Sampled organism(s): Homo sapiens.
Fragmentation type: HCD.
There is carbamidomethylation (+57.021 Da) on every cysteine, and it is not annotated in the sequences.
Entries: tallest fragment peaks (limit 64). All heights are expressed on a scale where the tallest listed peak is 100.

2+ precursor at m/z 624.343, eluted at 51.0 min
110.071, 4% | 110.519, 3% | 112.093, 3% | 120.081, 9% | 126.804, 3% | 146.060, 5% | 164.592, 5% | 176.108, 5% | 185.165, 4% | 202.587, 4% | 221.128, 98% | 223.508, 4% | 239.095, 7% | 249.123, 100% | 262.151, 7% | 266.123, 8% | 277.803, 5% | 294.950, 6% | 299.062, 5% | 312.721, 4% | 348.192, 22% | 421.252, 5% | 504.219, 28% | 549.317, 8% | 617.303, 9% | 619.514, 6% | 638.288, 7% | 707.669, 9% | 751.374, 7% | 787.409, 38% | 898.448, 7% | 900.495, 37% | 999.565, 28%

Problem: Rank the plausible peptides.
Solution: {"TFVLGLLHQGY": "99%"}

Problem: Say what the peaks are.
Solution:
110.071  H immonium
120.081  F immonium
221.128  a2
249.123  b2
266.123  int(HQ)
348.192  b3
504.219  y4
617.303  y5
787.409  y7
900.495  y8
999.565  y9

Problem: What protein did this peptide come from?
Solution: Ubiquitin carboxyl-terminal hydrolase 38 (USP38, Q8NB14), residues 83 to 93.

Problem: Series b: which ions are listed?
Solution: b2 and b3.

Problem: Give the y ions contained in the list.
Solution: y4, y5, y7, y8 and y9.